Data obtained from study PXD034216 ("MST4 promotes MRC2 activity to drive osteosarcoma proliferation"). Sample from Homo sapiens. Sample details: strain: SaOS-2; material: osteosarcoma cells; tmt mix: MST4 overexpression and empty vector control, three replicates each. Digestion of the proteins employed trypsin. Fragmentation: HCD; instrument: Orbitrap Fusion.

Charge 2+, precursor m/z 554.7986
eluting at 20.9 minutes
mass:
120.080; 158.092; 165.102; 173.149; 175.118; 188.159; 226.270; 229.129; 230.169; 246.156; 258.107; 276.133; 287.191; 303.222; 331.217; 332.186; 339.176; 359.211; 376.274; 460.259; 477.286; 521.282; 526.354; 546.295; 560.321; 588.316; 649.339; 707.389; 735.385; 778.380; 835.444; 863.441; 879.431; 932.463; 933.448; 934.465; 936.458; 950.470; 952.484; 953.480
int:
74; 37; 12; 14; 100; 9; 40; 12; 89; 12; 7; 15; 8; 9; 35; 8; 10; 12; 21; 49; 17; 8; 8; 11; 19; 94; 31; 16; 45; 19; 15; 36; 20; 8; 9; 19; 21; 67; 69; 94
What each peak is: y1 at 175.118, y2 at 246.156, y4 at 521.282, y5 at 649.339, y6 at 778.380, b1 at 331.217, b2 at 460.259, b3 at 588.316, b4 at 735.385, b5 at 863.441, y1-NH3 at 158.092, y2-NH3 at 229.129, a1 at 303.222, a3 at 560.321, a4 at 707.389, a5 at 835.444, int EQ at 258.107, int QF at 276.133, immonium F at 120.080, cleaved tag at 230.169
Possible identities:
  [+229.1629]-TEQFQAR 99%
Modified residues: a TMT 6/10/11-plex tag on the N-terminus | Precursor error: -4.4 ppm | Share of listed intensity explained: 60% | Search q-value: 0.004 | Protein's organism: Homo sapiens | Order not shown by the fragments: none